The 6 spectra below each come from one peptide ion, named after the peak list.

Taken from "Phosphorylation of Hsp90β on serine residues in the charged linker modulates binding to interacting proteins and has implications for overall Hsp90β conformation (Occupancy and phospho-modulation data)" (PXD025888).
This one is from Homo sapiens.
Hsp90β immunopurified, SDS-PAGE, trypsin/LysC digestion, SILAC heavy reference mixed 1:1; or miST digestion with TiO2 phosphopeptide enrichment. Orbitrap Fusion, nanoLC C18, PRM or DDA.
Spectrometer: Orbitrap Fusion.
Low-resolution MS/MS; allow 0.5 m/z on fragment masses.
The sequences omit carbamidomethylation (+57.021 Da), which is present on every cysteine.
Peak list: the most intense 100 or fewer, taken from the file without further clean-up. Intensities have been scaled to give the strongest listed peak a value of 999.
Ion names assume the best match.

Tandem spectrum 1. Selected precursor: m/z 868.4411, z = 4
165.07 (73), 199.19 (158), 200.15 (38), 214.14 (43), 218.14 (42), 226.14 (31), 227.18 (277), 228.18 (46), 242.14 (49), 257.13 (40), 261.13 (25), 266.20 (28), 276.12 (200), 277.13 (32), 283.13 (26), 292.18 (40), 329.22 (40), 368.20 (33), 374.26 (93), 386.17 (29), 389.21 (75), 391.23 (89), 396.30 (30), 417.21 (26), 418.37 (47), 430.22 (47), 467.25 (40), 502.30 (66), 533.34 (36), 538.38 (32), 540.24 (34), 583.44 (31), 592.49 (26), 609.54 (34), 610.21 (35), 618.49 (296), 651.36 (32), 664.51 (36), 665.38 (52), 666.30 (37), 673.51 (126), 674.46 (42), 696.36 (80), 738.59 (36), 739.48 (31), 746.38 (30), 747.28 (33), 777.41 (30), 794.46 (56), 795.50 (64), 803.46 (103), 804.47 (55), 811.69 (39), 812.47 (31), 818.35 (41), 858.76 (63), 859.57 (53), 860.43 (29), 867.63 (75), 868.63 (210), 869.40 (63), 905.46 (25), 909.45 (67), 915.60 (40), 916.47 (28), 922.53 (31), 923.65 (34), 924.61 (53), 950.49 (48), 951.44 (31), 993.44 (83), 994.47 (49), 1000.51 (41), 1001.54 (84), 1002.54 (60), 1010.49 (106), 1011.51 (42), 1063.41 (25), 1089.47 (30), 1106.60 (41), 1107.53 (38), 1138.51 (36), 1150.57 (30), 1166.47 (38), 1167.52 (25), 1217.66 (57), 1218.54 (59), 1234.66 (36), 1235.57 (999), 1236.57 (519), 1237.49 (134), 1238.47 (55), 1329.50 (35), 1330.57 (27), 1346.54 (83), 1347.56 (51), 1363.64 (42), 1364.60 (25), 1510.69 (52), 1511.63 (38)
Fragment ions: 283.13 (y2 +QK(+8)) | 396.30 (y3 +L) | 467.25 (y4 +A) | 538.38 (y5 +A) | 794.46 (y7 +QQ) | 922.53 (y8 +Q) | 993.44 (y9 +A) | 1106.60 (y10 +L) | 1234.66 (y11 +Q) | 242.14 (b2 +QL) | 1346.54 (b10) | 803.46 (b12++ +MQ) | 746.38 (b6-H2O) | 909.45 (b7-H2O) | 214.14 (a2) | 994.47 (y9 13C) | 1347.56 (b10 13C)
Peptide call: QLQEQHYQQYMQQLYQVQLAQQQAALQK(+8) [almost certain, 99%]
Protein: Golgi resident protein GCP60 (ACBD3, Q9H3P7) | Precursor neutral mass: 3469.735 Da | Residues the ladder does not order: Q1-L2, Q3-Y10, M11-Q12, Q13-V17, Q27-K28

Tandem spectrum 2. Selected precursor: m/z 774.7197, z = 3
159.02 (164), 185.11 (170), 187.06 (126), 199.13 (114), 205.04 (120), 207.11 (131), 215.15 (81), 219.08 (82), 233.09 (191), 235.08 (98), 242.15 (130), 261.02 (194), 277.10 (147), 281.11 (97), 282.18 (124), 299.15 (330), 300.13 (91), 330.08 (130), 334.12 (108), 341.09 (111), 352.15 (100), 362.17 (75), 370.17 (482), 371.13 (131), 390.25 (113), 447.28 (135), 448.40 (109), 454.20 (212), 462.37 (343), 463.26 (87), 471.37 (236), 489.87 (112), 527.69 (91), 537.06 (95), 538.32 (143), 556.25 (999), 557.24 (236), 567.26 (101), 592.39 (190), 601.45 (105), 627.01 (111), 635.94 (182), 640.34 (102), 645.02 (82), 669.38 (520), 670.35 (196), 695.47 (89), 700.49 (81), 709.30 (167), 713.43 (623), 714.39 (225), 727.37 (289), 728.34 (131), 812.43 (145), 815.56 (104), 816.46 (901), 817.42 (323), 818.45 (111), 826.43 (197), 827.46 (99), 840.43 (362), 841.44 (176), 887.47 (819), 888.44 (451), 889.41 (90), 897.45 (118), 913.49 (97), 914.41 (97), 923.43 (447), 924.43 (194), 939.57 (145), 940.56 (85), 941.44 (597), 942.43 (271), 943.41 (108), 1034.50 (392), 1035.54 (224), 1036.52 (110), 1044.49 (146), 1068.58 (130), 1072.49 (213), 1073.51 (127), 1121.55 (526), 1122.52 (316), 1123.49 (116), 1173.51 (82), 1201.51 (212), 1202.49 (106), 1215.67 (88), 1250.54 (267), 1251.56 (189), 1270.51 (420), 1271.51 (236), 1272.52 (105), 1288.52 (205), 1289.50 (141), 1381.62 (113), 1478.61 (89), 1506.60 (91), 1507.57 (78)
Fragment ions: 185.11 (y1 +R(+10)) | 242.15 (y2 +G) | 299.15 (y3 +G) | 370.17 (y4 +A) | 556.25 (y5 +W) | 669.38 (y6 +L) | 816.46 (y7 +F) | 887.47 (y8 +A) | 1034.50 (y9 +F) | 1121.55 (y10 +S) | 1250.54 (y11 +E) | 1381.62 (y12 +M) | 282.18 (b2 +DR(+10)) | 277.10 (b5++ +LSA) | 640.34 (b6 +S) | 727.37 (b7 +S) | 840.43 (b8 +L) | 941.44 (b9 +T) | 471.37 (b9++) | 1072.49 (b10 +M) | 537.06 (b10++) | 1201.51 (b11 +E) | 601.45 (b11++) | 1288.52 (b12 +S) | 645.02 (b12++) | 1506.60 (b14 +FA) | 281.11 (y3-H2O) | 352.15 (y4-H2O) | 923.43 (b9-H2O) | 592.39 (b11-H2O++) | 635.94 (b12-H2O++) | 454.20 (a4) | 812.43 (a8) | 913.49 (a9) | 709.30 (b7-H2O or b13-H2O++) | 159.02 (imm. W) | 371.13 (y4 13C) | 557.24 (y5 13C) | 670.35 (y6 13C) | 728.34 (b7 13C) | 817.42 (y7 13C) | 841.44 (b8 13C) | 888.44 (y8 13C) | 942.43 (b9 13C) | 1035.54 (y9 13C) | 1073.51 (b10 13C) | 1122.52 (y10 13C) | 1202.49 (b11 13C) | 1251.56 (y11 13C) | 1289.50 (b12 13C) | 1507.57 (b14 13C)
Peptide call: DR(+10)LSASSLTMESFAFLWAGGR(+10) [almost certain, 99%]
Protein: Heterogeneous nuclear ribonucleoprotein U (HNRNPU, Q00839) | Precursor neutral mass: 2321.137 Da | Residues the ladder does not order: D1-R2, L3-A5

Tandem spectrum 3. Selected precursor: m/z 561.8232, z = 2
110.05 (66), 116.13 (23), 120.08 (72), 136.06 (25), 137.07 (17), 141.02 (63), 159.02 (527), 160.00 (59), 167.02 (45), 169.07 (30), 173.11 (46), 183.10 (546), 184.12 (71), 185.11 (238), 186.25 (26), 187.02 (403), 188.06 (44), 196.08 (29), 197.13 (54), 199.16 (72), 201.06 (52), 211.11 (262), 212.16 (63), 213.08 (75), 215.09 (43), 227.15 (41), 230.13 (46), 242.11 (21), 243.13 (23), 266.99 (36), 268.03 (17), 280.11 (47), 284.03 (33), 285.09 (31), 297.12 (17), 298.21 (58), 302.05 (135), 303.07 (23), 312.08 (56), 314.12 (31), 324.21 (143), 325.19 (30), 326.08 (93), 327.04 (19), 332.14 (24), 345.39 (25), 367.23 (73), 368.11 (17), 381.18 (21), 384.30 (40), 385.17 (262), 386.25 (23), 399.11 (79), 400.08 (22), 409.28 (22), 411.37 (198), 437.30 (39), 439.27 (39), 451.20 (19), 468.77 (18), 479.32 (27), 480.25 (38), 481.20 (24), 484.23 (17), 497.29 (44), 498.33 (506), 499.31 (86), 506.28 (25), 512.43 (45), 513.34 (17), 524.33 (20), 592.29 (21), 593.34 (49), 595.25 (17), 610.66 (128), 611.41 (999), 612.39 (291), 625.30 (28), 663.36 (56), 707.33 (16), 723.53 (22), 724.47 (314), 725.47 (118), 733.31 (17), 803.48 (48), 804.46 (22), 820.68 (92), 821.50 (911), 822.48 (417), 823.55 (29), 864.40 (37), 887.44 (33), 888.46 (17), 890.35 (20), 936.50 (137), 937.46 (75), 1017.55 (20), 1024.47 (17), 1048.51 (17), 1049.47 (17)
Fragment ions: 185.11 (y1 +R(+10)) | 298.21 (y2 +L) | 385.17 (y3 +S) | 498.33 (y4 +I) | 611.41 (y5 +L) | 724.47 (y6 +I) | 821.50 (y7 +P) | 411.37 (y7++) | 936.50 (y8 +D) | 187.02 (b2 +DA) | 302.05 (b3 +D) | 399.11 (b4 +P) | 625.30 (b6 +IL) | 280.11 (y2-H2O) | 367.23 (y3-H2O) | 480.25 (y4-H2O) | 593.34 (y5-H2O) | 803.48 (y7-H2O) | 169.07 (b2-H2O) | 284.03 (b3-H2O) | 381.18 (b4-H2O) | 159.02 (a2) | 386.25 (y3 13C) | 400.08 (b4 13C) | 499.31 (y4 13C) | 612.39 (y5 13C) | 725.47 (y6 13C) | 822.48 (y7 13C) | 937.46 (y8 13C)
Peptide call: DADPILISLR(+10) [almost certain, 99%]
Protein: Coronin-1B (CORO1B, Q9BR76) | Precursor neutral mass: 1121.632 Da | Residues the ladder does not order: D1-A2

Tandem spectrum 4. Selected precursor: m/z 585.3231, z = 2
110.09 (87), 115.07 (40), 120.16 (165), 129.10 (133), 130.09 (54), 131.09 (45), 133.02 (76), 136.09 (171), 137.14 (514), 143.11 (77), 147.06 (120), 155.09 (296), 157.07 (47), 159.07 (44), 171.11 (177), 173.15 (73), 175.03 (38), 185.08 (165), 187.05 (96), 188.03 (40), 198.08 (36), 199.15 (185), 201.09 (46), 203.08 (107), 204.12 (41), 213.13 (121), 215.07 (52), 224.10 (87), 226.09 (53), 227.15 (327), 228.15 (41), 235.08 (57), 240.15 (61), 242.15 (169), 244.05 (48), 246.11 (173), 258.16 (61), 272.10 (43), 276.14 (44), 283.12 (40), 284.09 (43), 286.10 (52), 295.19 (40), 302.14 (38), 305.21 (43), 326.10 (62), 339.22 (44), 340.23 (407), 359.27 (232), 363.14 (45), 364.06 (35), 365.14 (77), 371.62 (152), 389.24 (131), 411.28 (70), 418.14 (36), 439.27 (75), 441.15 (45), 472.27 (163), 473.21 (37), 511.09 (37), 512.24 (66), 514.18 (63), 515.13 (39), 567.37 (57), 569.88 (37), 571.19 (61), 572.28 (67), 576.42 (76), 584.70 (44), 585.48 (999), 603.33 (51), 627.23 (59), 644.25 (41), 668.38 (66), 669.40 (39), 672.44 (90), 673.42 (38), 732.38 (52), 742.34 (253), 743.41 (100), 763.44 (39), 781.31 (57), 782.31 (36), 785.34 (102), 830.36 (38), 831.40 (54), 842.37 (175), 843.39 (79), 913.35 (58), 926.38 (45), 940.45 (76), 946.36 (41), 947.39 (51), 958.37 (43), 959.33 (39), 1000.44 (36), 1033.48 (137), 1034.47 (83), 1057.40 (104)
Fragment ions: 155.09 (y1 +K(+8)) | 242.15 (y2 +S) | 389.24 (y3 +F) | 603.33 (y5 +TI) | 302.14 (y5++) | 732.38 (y6 +E) | 831.40 (y7 +V) | 946.36 (y8 +D) | 1033.48 (y9 +S) | 224.10 (b2 +K(+8)S) | 339.22 (b3 +D) | 567.37 (b5 +VE) | 668.38 (b6 +T) | 781.31 (b7 +I) | 137.14 (y1-H2O) | 763.44 (b7-H2O) | 576.42 (parent-H2O++) | 120.16 (imm. F) | 782.31 (b7 13C) | 1034.47 (y9 13C)
Peptide call: K(+8)SDVETIFSK(+8) [almost certain, 99%]
Protein: RNA-binding protein Raly (RALY, Q9UKM9) | Precursor neutral mass: 1168.632 Da | Residues the ladder does not order: none

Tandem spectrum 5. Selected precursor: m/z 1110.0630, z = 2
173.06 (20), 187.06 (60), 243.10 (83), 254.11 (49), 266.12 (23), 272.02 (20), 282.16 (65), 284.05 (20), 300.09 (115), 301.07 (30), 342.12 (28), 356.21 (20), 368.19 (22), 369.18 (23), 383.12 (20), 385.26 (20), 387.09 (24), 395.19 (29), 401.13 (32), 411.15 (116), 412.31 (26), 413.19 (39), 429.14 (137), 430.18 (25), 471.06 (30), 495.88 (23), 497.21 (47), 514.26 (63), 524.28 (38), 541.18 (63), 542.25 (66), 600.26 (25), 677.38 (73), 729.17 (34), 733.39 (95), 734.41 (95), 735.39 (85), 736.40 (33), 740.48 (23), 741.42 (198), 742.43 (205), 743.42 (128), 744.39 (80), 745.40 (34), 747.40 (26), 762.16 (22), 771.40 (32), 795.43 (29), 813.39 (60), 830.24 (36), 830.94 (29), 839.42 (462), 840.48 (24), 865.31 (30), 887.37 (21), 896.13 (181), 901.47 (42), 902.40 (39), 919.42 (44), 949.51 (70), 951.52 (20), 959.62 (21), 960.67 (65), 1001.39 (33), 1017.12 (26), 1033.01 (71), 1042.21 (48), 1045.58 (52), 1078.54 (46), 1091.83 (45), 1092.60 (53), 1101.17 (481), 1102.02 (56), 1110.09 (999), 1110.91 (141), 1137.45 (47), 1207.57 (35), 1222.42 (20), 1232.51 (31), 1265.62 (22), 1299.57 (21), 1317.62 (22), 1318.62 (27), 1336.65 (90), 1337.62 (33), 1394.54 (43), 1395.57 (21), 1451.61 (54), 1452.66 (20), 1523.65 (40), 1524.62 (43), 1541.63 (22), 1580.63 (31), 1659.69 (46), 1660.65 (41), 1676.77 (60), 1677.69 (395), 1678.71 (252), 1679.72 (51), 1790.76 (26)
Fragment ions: 284.05 (y2 +EK(+8)) | 413.19 (y3 +E) | 541.18 (y4 +Q) | 677.38 (y5 +K(+8)) | 813.39 (y6 +K(+8)) | 949.51 (y7 +K(+8)) | 1078.54 (y8 +E) | 1207.57 (y9 +E) | 1336.65 (y10 +E) | 1451.61 (y11 +D) | 1580.63 (y12 +E) | 1677.69 (y13 +P) | 839.42 (y13++) | 1790.76 (y14 +L) | 896.13 (y14++) | 960.67 (y15++ +E) | 1017.12 (y16++ +L) | 1045.58 (y17++ +G) | 187.06 (b2 +EG) | 300.09 (b3 +L) | 429.14 (b4 +E) | 542.25 (b5 +L) | 1033.01 (b17++) | 266.12 (y2-H2O) | 395.19 (y3-H2O) | 795.43 (y6-H2O) | 1318.62 (y10-H2O) | 1659.69 (y13-H2O) | 282.16 (b3-H2O) | 411.15 (b4-H2O) | 865.31 (b8-H2O) | 1524.62 (b13-H2O) | 272.02 (a3) | 401.13 (a4) | 514.26 (a5) | 1101.17 (parent-H2O++) | 412.31 (b4-H2O 13C) | 430.18 (b4 13C) | 1337.62 (y10 13C) | 1452.66 (y11 13C) | 1660.65 (y13-H2O 13C)
Peptide call: EGLELPEDEEEK(+8)K(+8)K(+8)QEEK(+8) [almost certain, 99%]
Precursor neutral mass: 2218.111 Da | Residues the ladder does not order: none

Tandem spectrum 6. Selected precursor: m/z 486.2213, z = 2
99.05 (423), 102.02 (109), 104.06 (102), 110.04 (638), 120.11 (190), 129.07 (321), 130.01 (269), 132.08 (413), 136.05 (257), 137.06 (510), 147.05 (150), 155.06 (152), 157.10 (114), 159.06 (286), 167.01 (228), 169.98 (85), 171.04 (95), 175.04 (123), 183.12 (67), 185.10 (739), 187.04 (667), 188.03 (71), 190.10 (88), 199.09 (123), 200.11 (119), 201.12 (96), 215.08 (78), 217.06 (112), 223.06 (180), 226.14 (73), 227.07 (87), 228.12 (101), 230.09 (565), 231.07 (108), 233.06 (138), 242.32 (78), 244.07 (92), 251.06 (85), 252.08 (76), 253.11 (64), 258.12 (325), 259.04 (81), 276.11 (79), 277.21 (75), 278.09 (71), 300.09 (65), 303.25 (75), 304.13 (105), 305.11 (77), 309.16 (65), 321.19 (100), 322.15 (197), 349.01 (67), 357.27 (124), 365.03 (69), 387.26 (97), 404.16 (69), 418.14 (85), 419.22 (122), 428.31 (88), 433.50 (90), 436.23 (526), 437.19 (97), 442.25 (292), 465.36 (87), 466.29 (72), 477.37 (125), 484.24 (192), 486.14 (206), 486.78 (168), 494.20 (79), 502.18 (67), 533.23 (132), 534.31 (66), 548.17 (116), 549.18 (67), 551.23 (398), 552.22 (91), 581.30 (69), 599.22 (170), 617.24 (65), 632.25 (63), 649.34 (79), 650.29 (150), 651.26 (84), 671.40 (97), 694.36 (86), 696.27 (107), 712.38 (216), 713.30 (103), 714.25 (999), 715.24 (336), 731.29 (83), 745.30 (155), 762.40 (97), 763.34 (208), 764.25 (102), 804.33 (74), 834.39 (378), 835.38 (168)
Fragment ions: 185.10 (y1 +R(+10)) | 322.15 (y2 +H) | 436.23 (y3 +N) | 551.23 (y4 +D) | 276.11 (y4++) | 714.25 (y5 +Y) | 258.12 (b2 +AW) | 650.29 (b5 +YDN) | 304.13 (y2-H2O) | 419.22 (y3-NH3) | 533.23 (y4-H2O) | 696.27 (y5-H2O) | 404.16 (b3-NH3) | 632.25 (b5-H2O) | 230.09 (a2) | 477.37 (parent-H2O++) | 110.04 (imm. H) | 136.05 (imm. Y) | 159.06 (imm. W) | 437.19 (y3 13C) | 552.22 (y4 13C) | 651.26 (b5 13C) | 715.24 (y5 13C)
Peptide call: AWYDNHR(+10) [almost certain, 99%]
Protein: DnaJ homolog subfamily C member 21 (DNAJC21, Q5F1R6) | Precursor neutral mass: 970.428 Da | Residues the ladder does not order: A1-W2